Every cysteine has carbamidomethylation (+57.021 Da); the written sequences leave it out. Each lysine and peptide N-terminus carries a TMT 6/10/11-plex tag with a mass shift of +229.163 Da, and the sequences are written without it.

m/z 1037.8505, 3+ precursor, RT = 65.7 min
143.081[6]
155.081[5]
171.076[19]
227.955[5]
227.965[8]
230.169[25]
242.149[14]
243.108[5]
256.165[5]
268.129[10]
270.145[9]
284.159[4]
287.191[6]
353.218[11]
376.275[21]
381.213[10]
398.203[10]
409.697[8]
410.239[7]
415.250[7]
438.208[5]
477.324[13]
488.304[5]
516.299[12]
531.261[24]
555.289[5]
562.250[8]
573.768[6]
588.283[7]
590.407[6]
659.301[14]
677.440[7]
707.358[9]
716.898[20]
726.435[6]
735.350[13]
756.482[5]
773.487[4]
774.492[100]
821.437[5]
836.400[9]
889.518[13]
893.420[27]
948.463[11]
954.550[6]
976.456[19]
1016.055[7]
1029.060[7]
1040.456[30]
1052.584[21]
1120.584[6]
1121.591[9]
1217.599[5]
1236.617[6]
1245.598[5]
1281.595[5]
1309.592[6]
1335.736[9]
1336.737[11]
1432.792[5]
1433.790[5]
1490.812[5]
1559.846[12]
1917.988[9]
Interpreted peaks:
m/z 376.275: y1 +K
m/z 477.324: y2 +T
m/z 590.407: y3 +L
m/z 677.440: y4 +S
m/z 774.492: y5 +P
m/z 889.518: y6 +D
m/z 1052.584: y7 +Y
m/z 1335.736: y10 +P[+15.9949]GI
m/z 1432.792: y11 +P
m/z 716.898: y11^2
m/z 287.191: b1 +G
m/z 531.261: b3 +ED
m/z 588.283: b4 +G
m/z 735.350: b5 +F
m/z 836.400: b6 +T
m/z 893.420: b7 +G
m/z 1040.456: b8 +M[+15.9949]
m/z 1309.592: b11 +P[+15.9949]GV
m/z 756.482: y5-H2O
m/z 976.456: b8-CH4SO
m/z 1245.598: b11-CH4SO
m/z 707.358: a5
m/z 1281.595: a11
m/z 143.081: int P[+15.9949]G-CO
m/z 155.081: int GP
m/z 171.076: int P[+15.9949]G
m/z 243.108: int QGG
m/z 268.129: int GPP[+15.9949]
m/z 270.145: int P[+15.9949]GV
m/z 284.159: int P[+15.9949]GI
m/z 381.213: int PP[+15.9949]GI
m/z 398.203: int P[+15.9949]GVQ
m/z 562.250: int P[+15.9949]GIYD
m/z 659.301: int PP[+15.9949]GIYD
m/z 230.169: whole tag
m/z 1336.737: y10 iso1
m/z 1433.790: y11 iso1
Proposed sequence: GEDGFTGM[+15.9949]P[+15.9949]GVQGGAGPP[+15.9949]GIYDPSLTK
Estimated probability: 0.70
Measured neutral mass: 3110.530 Da

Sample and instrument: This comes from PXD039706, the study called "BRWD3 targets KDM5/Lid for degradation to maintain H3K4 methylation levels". The sample comes from Drosophila melanogaster. Experimental condition: material: embryos; time: 18-24 h after egg laying; extract: anti-HA immunoprecipitation; mixed conditions: BRWD3-HA IP and Oregon-R control IP, 3 replicates each. The protease here was trypsin. Acquisition details: instrument Orbitrap Fusion, fragmentation HCD.